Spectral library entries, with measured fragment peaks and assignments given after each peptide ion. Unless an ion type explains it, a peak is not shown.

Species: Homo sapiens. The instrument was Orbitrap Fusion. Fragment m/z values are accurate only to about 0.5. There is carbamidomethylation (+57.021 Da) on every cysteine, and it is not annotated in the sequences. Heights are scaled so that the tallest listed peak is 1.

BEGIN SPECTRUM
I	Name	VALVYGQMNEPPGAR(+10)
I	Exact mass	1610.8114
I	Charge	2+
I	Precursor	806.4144
{507.2, 1.000} (y5)
{1229.5, 0.805} (y11)
{1066.4, 0.668} (y10)
{284.1, 0.661} (b3)
{1230.5, 0.544} (y11+i)
{1067.4, 0.426} (y10+i)
{171.0, 0.400} (b2)
{185.1, 0.289} (y1)
{881.4, 0.213} (y8)
{239.1, 0.197} (y2-NH3)
{508.3, 0.184} (y5+i)
{489.2, 0.183} (y5-H2O)
{1328.5, 0.162} (y12)
{355.3, 0.148} (a4)
{750.4, 0.141} (y7)
{1329.5, 0.120} (y12+i)
{1009.4, 0.106} (y9)
{136.0, 0.104} (imm. Y)
{383.1, 0.094} (b4)
{143.1, 0.090} (a2)
{882.3, 0.090} (y8+i)
{410.2, 0.086} (y4)
{313.1, 0.072} (y3)
{751.3, 0.066} (y7+i)
{1212.5, 0.062} (y11-NH3)
{636.4, 0.060} (y6)
{992.5, 0.051} (y9-NH3)
{1010.4, 0.051} (y9+i)
{1184.5, 0.051} (b11-H2O)
{296.1, 0.048} (y3-NH3)
{1049.4, 0.045} (y10-NH3)
{1213.5, 0.041} (y11-NH3+i)
{238.1, 0.039} (y2-H2O)
{1105.4, 0.037} (b10)
END SPECTRUM
Conf.: almost certain

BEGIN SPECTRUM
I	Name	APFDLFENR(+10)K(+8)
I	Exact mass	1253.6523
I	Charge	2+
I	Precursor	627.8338
{1086.6, 1.000} (y8)
{824.5, 0.757} (y6)
{141.1, 0.751} (a2)
{939.5, 0.660} (y7)
{711.4, 0.616} (y5)
{592.4, 0.572} (y9^2)
{169.1, 0.549} (b2)
{1087.6, 0.433} (y8+i)
{120.1, 0.309} (imm. F)
{431.3, 0.279} (b4)
{940.5, 0.252} (y7+i)
{435.3, 0.208} (y3)
{564.3, 0.201} (y4)
{712.4, 0.174} (y5+i)
{825.5, 0.163} (y6+i)
{1068.5, 0.105} (y8-H2O)
{155.1, 0.098} (y1)
{432.2, 0.086} (b4+i)
{1183.6, 0.084} (y9)
{806.5, 0.082} (y6-H2O)
{516.4, 0.078} (a5)
END SPECTRUM
Conf.: almost certain

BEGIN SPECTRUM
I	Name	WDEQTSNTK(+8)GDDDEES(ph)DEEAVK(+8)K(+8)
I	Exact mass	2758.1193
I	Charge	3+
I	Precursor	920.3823
{159.0, 1.000} (imm. W)
{291.2, 0.513} (y2)
{302.1, 0.351} (b2)
{1238.1, 0.306} (y22-H3PO4^2)
{1032.4, 0.279} (y9-H3PO4)
{1180.7, 0.264} (y21-H3PO4^2)
{1229.5, 0.257} (y21^2)
{719.4, 0.238} (y6)
{431.0, 0.193} (b3)
{834.5, 0.178} (y7)
{461.2, 0.178} (y4)
{1033.6, 0.158} (y9-H3PO4+i)
{899.5, 0.153} (y15^2)
{1563.6, 0.153} (y14-H3PO4)
{1050.5, 0.143} (y18^2)
{273.1, 0.130} (y2-H2O)
{720.4, 0.118} (y6+i)
{390.3, 0.117} (y3)
{751.3, 0.117} (b13^2)
{1116.2, 0.113} (y20-H3PO4^2)
{1130.5, 0.112} (y9)
{745.5, 0.108} (y12^2)
END SPECTRUM
Conf.: almost certain

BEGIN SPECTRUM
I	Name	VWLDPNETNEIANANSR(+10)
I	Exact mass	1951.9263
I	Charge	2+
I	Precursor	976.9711
{1439.6, 1.000} (y13)
{1440.6, 0.854} (y13+i)
{286.2, 0.694} (b2)
{258.1, 0.374} (a2)
{642.3, 0.347} (y6)
{1099.5, 0.332} (y10)
{1555.6, 0.243} (y14+i)
{755.4, 0.239} (y7)
{720.5, 0.236} (y13^2)
{1554.6, 0.222} (y14)
{998.5, 0.205} (y9)
{1100.5, 0.181} (y10+i)
{571.3, 0.174} (y5)
{1228.6, 0.159} (y11)
{1422.6, 0.127} (y13-NH3)
{457.2, 0.124} (y4)
{1342.6, 0.122} (y12)
{999.4, 0.120} (y9+i)
{1668.7, 0.111} (y15+i)
{884.4, 0.111} (y8)
{643.3, 0.099} (y6+i)
{1229.5, 0.099} (y11+i)
{272.1, 0.095} (y2)
{159.1, 0.092} (imm. W)
{1667.7, 0.091} (y15)
{756.4, 0.091} (y7+i)
{185.1, 0.088} (y1)
{386.1, 0.087} (y3)
{1423.6, 0.087} (y13-NH3+i)
{1343.6, 0.084} (y12+i)
{1421.6, 0.069} (y13-H2O)
{572.2, 0.064} (y5+i)
{514.2, 0.060} (b4)
{885.4, 0.058} (y8+i)
{1210.6, 0.053} (y11-H2O)
{1082.6, 0.049} (y10-NH3)
{624.3, 0.034} (y6-H2O)
{1325.6, 0.032} (y12-NH3)
{167.1, 0.030} (y1-H2O)
{440.3, 0.029} (y4-NH3)
{554.3, 0.029} (y5-NH3)
{1083.5, 0.028} (y10-NH3+i)
END SPECTRUM
Conf.: almost certain

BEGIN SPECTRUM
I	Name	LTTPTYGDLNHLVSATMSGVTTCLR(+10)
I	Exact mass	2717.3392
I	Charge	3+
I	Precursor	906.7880
{1293.6, 1.000} (y12)
{1202.3, 0.946} (y22^2)
{903.5, 0.803} (y8)
{1392.7, 0.644} (y13)
{1294.6, 0.642} (y12+i)
{197.2, 0.619} (b2-H2O)
{1135.6, 0.526} (y10)
{816.5, 0.492} (y7)
{1393.7, 0.461} (y13+i)
{1034.5, 0.400} (y9)
{660.4, 0.396} (y5)
{298.2, 0.356} (y2)
{1206.6, 0.300} (y11)
{904.5, 0.289} (y8+i)
{1136.6, 0.284} (y10+i)
{1153.8, 0.280} (y21^2)
{185.1, 0.278} (y1)
{1103.3, 0.263} (y20^2)
{187.2, 0.244} (a2)
{1505.8, 0.239} (y14)
{215.2, 0.231} (b2)
{817.5, 0.191} (y7+i)
{1035.5, 0.188} (y9+i)
{559.4, 0.179} (y4)
{1506.8, 0.178} (y14+i)
{1252.9, 0.169} (y23^2)
{1207.6, 0.159} (y11+i)
{759.4, 0.149} (y6)
{661.4, 0.146} (y5+i)
{1642.8, 0.116} (y15)
{1275.6, 0.108} (y12-H2O)
{1303.2, 0.097} (y24^2)
{1144.8, 0.086} (y21-H2O^2)
{458.2, 0.084} (y3)
{659.5, 0.069} (b6-H2O)
END SPECTRUM
Conf.: almost certain